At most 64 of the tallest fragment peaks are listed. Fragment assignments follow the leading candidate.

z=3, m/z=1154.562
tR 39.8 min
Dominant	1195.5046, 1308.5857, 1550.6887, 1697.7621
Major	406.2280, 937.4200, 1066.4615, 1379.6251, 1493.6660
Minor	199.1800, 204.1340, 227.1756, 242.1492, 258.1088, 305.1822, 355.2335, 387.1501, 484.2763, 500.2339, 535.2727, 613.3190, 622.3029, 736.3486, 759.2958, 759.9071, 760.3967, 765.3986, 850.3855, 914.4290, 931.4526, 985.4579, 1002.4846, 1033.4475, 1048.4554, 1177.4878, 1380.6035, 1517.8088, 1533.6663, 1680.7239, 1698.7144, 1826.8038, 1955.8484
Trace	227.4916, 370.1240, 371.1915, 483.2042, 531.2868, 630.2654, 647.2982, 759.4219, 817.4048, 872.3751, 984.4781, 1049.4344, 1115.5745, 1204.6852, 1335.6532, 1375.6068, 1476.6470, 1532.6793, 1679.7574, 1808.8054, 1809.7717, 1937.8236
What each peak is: b(16)-NH3 at 1826.8038, y(14) at 1517.8088, y(7) at 765.3986, y(11) at 1204.6852, y(5) at 531.2868, b(12) at 1375.6068
Peptide: AFQFVEAHGEVC[+57.0215]PANWTPESPTIKPHPTASR
Certainty: 0.60
Close rivals: -
Precursor neutral mass: 3460.664 Da

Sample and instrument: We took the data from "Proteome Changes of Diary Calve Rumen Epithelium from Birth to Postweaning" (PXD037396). Taxon: Bos taurus. Conditions of this sample: strain: Holstein; material: rumen epithelium. Protein digestion was performed with trypsin. Instrument = Q Exactive HF; fragmentation = HCD.